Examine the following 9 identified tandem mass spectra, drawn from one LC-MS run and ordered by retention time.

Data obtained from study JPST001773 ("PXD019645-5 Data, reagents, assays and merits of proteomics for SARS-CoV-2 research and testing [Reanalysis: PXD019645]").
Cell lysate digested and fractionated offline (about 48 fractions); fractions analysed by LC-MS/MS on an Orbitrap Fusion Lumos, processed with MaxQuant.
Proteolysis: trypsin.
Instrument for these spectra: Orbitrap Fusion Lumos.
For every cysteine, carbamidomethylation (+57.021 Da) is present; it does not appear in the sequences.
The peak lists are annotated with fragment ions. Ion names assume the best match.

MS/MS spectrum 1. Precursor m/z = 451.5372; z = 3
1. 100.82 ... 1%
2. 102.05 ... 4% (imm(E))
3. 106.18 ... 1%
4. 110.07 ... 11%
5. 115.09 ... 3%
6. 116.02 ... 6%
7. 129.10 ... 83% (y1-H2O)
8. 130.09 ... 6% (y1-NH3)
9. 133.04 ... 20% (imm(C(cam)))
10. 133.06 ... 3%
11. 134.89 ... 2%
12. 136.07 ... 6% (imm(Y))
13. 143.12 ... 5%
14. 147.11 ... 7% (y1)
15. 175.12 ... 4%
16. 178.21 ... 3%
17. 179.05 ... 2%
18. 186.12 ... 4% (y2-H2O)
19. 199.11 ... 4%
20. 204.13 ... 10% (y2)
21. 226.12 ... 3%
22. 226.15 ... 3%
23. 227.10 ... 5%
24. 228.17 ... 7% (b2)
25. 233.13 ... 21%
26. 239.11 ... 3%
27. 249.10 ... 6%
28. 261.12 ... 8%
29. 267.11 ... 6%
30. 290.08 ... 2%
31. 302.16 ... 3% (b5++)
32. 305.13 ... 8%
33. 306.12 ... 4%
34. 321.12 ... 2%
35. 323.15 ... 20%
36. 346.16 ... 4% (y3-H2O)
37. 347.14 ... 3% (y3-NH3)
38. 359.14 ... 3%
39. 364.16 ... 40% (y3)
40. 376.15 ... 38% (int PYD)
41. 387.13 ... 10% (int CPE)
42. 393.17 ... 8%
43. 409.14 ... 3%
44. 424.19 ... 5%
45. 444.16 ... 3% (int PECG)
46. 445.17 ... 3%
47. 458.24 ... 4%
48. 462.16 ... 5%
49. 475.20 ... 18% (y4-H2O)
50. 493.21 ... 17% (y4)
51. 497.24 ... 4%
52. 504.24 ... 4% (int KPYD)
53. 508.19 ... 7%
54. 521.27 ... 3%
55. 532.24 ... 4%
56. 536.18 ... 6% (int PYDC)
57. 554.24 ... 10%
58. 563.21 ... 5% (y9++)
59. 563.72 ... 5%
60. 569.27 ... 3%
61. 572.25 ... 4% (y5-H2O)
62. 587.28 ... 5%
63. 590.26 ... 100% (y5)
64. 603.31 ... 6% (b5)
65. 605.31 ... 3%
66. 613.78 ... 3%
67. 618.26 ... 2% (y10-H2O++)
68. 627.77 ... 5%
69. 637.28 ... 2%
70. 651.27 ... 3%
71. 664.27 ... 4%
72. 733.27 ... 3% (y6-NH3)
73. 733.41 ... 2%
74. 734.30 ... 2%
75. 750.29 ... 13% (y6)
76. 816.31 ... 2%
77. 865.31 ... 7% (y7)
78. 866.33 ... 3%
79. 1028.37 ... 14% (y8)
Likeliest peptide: VKPYDCPECGK
ID confidence: 0.99
Theoretical neutral mass: 1351.5901 Da | Mass error: -0.2 ppm | Backbone bonds with an ion: 9 of 10 | Order not fixed by the main ion series: V1-K2

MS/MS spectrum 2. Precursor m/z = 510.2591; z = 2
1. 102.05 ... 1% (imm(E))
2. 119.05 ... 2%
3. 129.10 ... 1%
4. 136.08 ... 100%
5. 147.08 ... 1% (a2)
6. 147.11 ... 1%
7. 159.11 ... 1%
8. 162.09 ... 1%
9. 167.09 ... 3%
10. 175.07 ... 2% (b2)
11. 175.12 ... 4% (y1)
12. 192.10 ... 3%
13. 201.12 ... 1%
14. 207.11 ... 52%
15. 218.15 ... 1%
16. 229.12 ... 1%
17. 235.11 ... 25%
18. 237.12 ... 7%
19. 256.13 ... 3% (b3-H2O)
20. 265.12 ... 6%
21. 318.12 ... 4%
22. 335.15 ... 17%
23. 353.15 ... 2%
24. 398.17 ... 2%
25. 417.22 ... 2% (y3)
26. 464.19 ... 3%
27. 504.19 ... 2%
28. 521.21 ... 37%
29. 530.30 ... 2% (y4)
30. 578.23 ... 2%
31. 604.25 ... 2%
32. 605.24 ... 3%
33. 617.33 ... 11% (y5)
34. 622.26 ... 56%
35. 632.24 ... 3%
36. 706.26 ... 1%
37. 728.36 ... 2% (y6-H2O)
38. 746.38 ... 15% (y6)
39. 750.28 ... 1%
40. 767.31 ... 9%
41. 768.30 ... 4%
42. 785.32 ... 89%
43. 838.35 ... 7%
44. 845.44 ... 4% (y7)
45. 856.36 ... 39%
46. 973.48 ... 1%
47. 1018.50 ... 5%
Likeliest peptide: SSVESLQNR
ID confidence: 0.90
Theoretical neutral mass: 1018.5043 Da | Mass error: -0.7 ppm | Backbone bonds with an ion: 6 of 8 | Order not fixed by the main ion series: Q7-N8

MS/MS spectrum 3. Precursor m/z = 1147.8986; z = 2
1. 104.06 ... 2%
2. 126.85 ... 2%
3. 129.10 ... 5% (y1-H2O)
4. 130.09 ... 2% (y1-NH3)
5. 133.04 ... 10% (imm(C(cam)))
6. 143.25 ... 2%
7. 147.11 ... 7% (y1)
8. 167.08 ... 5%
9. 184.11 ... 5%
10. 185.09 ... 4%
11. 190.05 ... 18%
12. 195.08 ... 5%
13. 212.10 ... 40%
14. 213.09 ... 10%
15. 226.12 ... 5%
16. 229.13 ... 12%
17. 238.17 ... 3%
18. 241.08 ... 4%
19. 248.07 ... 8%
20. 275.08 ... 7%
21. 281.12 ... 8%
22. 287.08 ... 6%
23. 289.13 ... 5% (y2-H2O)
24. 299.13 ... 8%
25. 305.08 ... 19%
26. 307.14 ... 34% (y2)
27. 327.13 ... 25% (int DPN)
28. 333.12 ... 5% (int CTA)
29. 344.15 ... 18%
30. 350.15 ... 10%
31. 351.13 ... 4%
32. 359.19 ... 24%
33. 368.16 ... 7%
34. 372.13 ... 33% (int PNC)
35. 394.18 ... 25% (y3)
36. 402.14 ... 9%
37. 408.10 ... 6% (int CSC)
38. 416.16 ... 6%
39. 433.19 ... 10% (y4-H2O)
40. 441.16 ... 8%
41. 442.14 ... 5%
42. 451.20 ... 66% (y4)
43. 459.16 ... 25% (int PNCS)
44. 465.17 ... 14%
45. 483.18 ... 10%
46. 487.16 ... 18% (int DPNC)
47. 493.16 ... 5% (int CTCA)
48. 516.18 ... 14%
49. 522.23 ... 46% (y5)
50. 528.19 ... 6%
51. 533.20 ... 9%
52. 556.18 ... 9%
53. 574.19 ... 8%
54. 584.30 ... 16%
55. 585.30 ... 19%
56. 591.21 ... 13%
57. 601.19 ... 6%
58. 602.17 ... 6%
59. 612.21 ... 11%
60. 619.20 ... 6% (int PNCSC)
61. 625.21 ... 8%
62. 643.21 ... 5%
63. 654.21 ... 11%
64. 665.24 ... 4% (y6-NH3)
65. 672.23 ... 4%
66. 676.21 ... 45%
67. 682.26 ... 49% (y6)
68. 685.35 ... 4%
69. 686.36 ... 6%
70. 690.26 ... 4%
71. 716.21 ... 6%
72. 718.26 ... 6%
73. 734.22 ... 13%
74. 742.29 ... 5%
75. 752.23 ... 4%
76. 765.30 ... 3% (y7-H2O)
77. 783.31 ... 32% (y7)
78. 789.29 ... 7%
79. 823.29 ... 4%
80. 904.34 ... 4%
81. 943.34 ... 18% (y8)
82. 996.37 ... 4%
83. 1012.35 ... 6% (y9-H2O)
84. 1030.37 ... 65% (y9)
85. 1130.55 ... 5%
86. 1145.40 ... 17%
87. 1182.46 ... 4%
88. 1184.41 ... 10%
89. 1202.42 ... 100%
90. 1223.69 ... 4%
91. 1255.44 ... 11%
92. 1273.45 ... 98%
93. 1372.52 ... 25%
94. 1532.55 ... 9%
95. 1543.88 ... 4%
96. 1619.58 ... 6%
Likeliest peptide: (ac)-MDPNCSCTAGESCTCAGSCK
ID confidence: 0.90
Theoretical neutral mass: 2293.7836 Da | Mass error: -0.4 ppm | Backbone bonds with an ion: 9 of 19 | Order not fixed by the main ion series: M1-E11

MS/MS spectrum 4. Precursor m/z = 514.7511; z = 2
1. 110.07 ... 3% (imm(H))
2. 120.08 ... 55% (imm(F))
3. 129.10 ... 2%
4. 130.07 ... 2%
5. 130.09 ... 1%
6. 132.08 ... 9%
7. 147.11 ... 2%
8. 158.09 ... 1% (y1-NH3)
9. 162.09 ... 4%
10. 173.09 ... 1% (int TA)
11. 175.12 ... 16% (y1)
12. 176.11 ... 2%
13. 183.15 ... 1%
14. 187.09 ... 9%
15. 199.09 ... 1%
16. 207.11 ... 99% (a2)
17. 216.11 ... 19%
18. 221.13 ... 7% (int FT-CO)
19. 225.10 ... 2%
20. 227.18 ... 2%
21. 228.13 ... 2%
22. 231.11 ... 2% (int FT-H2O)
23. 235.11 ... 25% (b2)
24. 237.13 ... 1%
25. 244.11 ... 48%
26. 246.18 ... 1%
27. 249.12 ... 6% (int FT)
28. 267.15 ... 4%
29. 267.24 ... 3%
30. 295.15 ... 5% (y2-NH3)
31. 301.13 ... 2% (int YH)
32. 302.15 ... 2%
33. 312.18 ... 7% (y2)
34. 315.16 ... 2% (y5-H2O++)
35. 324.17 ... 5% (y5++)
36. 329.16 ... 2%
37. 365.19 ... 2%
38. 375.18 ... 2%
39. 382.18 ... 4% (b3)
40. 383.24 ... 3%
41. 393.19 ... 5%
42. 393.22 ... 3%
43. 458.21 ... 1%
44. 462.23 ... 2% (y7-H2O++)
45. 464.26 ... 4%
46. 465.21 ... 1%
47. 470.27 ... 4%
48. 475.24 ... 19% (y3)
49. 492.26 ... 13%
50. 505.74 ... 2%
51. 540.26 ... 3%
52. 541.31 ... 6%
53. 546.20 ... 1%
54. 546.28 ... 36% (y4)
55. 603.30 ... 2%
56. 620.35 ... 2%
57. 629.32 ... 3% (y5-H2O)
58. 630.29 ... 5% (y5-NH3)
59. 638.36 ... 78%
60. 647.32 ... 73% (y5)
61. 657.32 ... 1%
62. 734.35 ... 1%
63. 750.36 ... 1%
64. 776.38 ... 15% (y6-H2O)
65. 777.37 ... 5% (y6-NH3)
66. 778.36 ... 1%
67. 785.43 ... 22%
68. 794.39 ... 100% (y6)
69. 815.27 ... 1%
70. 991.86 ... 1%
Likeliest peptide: SFFTAYHR
ID confidence: 0.99
Theoretical neutral mass: 1027.4876 Da | Mass error: +0.1 ppm | Backbone bonds with an ion: 6 of 7 | Order not fixed by the main ion series: S1-F2

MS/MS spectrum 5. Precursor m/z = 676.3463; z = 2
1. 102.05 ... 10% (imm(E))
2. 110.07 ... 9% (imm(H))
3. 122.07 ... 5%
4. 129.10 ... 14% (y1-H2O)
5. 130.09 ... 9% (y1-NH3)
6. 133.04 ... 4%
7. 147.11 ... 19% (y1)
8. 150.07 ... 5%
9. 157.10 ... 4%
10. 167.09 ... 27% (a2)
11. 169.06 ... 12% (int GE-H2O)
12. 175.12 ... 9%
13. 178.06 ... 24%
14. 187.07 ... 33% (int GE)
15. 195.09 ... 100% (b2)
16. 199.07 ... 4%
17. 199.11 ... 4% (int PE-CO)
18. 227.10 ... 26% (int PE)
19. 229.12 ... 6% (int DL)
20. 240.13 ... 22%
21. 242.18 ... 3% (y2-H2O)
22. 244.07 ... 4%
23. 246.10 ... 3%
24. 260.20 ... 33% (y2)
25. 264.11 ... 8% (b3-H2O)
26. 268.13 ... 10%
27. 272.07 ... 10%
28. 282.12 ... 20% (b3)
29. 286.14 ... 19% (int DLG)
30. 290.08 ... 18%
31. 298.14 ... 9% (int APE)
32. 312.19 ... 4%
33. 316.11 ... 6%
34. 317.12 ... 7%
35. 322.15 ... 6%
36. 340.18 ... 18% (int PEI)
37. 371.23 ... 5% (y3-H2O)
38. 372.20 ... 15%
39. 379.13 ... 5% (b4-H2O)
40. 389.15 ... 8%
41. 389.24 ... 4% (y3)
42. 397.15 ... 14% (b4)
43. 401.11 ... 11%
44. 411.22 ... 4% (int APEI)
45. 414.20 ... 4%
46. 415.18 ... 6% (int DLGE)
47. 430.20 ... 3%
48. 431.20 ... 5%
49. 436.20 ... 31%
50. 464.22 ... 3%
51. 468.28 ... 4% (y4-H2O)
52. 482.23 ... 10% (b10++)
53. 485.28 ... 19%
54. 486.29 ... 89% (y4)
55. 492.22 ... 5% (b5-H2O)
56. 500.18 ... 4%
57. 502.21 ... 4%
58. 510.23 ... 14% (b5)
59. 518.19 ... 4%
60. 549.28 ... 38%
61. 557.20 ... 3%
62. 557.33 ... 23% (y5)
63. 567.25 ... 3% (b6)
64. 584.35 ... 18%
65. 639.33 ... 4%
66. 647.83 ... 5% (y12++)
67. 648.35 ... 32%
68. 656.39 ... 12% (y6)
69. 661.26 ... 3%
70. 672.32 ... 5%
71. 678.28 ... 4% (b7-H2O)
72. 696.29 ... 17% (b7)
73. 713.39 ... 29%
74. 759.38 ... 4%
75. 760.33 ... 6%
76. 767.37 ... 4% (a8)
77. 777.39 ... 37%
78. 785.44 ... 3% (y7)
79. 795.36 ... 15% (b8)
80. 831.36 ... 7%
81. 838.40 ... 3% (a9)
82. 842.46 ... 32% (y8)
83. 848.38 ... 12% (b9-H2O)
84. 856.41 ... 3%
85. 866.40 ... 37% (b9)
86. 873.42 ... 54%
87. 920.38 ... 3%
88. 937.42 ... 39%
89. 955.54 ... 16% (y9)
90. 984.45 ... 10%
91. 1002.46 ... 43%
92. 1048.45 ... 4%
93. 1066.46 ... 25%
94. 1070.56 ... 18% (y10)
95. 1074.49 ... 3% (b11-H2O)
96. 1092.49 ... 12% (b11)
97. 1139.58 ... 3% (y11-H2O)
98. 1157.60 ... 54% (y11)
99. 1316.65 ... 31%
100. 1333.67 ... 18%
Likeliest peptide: GHSDLGEVAPEIK
ID confidence: 0.99
Theoretical neutral mass: 1350.6779 Da | Mass error: +0.1 ppm | Backbone bonds with an ion: 12 of 12 | Order not fixed by the main ion series: none

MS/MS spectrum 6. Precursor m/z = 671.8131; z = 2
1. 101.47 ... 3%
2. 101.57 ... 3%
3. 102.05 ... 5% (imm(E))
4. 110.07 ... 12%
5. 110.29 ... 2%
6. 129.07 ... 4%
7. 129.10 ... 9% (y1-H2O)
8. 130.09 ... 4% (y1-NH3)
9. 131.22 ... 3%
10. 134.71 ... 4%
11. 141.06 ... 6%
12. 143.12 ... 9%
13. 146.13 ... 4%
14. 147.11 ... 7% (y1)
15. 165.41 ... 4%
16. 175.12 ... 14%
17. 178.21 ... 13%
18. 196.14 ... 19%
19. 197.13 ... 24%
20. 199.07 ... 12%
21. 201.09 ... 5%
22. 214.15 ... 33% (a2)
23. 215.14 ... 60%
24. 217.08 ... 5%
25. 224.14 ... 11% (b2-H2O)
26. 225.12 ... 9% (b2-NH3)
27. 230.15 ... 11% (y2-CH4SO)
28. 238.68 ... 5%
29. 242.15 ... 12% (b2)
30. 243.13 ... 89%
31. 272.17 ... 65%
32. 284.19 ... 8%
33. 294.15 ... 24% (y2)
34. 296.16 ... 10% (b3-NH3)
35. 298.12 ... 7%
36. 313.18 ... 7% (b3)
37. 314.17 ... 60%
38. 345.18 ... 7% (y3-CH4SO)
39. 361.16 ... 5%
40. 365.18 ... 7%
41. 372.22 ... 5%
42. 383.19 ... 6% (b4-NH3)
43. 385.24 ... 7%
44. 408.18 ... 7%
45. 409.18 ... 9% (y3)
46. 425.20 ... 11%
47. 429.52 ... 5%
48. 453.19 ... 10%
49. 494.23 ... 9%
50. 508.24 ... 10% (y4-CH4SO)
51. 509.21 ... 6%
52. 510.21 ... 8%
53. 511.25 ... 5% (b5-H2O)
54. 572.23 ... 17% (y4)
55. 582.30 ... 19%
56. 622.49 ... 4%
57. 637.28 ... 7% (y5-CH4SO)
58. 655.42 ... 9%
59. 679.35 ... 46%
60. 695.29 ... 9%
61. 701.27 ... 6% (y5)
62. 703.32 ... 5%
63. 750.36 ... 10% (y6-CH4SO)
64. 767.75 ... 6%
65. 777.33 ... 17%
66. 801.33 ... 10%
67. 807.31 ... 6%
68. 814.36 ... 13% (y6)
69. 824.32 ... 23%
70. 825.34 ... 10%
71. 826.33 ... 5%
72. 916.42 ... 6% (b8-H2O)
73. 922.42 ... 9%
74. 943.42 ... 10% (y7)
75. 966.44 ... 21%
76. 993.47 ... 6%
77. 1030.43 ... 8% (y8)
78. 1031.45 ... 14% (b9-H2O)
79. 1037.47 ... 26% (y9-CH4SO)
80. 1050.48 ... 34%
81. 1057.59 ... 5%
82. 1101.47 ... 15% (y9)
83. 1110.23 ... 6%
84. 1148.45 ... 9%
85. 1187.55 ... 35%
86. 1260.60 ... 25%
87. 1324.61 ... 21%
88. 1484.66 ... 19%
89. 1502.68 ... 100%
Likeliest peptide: QLASELEYDM(ox)K
ID confidence: 0.99
Theoretical neutral mass: 1341.6122 Da | Mass error: -0.4 ppm | Backbone bonds with an ion: 9 of 10 | Order not fixed by the main ion series: Q1-L2

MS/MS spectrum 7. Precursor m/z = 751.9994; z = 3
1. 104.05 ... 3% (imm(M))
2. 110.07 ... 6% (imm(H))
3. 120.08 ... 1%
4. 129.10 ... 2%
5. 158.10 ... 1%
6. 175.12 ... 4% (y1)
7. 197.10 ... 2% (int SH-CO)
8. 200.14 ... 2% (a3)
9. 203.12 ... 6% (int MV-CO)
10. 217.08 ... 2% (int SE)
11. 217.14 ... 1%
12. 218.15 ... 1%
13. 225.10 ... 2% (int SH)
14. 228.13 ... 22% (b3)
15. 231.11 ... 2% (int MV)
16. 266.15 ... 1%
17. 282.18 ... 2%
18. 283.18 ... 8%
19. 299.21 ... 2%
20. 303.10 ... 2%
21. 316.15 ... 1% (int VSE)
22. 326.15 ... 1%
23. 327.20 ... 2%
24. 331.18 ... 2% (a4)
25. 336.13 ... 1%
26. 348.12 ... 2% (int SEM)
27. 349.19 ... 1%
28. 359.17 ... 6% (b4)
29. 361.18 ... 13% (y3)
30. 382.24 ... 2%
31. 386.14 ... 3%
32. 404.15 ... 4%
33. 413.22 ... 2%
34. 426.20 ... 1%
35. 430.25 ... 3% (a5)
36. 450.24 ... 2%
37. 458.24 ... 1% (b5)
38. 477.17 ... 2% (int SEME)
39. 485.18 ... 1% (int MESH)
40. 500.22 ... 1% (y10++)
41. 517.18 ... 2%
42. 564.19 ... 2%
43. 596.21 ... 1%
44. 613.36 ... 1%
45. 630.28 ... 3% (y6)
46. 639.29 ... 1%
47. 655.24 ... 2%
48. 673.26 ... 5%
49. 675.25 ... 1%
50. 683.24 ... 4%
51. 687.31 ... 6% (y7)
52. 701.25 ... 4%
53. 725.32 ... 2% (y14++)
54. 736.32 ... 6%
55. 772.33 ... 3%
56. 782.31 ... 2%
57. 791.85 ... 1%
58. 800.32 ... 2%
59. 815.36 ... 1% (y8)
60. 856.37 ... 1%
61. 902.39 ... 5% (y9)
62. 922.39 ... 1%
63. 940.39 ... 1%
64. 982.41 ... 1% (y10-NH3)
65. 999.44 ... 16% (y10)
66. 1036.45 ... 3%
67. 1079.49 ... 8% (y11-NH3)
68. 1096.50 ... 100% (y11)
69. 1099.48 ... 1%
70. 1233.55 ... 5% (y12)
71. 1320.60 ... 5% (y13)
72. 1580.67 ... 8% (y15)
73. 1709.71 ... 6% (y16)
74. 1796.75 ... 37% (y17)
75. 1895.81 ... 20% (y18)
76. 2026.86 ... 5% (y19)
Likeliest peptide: GGLMVSEMESHPPSQGPGDGER
ID confidence: 0.99
Theoretical neutral mass: 2252.9790 Da | Mass error: -1.2 ppm | Backbone bonds with an ion: 16 of 21 | Order not fixed by the main ion series: G1-L3, P17-D19, G20-E21

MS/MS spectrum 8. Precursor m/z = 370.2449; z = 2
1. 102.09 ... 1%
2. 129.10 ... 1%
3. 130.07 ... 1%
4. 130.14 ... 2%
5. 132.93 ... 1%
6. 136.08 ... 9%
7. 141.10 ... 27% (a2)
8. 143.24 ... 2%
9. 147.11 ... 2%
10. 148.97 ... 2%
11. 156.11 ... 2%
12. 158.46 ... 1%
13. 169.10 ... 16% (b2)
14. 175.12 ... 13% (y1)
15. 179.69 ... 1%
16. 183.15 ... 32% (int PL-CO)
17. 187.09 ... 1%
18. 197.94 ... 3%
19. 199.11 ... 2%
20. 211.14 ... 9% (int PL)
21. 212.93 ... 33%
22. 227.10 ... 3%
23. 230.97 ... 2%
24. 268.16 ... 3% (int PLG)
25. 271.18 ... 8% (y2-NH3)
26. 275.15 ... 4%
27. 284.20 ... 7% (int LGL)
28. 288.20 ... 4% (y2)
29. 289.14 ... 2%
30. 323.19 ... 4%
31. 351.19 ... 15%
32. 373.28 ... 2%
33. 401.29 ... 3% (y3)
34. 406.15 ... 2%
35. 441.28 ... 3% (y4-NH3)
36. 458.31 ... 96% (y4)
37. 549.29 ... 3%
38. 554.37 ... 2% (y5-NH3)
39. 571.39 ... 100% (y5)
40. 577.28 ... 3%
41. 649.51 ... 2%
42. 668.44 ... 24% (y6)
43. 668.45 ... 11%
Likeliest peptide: APLGLLR
ID confidence: 0.98
Theoretical neutral mass: 738.4752 Da | Mass error: +0.1 ppm | Backbone bonds with an ion: 6 of 6 | Order not fixed by the main ion series: none

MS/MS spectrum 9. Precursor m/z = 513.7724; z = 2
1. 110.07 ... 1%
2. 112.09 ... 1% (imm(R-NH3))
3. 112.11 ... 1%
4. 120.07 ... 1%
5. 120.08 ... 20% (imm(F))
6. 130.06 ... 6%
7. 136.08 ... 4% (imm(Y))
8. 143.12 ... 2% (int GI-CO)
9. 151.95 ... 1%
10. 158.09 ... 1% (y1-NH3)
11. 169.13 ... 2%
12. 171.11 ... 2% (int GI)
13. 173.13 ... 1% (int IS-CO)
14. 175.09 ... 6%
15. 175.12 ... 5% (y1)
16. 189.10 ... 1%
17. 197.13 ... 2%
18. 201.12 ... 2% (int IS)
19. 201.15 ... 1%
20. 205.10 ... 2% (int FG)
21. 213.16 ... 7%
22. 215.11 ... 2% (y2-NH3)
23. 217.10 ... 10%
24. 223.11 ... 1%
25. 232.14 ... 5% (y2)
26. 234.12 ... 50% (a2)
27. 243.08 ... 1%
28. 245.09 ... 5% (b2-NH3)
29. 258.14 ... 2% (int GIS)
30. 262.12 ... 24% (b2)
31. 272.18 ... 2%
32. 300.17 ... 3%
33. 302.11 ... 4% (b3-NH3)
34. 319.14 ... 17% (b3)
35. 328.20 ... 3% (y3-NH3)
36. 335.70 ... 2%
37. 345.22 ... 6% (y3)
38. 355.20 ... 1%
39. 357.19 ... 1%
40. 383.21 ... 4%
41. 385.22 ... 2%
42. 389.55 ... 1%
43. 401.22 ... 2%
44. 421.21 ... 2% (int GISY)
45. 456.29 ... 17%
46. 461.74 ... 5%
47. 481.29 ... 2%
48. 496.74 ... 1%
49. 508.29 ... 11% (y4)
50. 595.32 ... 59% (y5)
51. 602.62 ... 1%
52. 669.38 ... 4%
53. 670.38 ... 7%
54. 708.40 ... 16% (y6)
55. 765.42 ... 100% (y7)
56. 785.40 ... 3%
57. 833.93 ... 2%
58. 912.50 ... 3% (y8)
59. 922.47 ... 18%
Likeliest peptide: NFGISYLGR
ID confidence: 0.99
Theoretical neutral mass: 1025.5294 Da | Mass error: +0.8 ppm | Backbone bonds with an ion: 8 of 8 | Order not fixed by the main ion series: none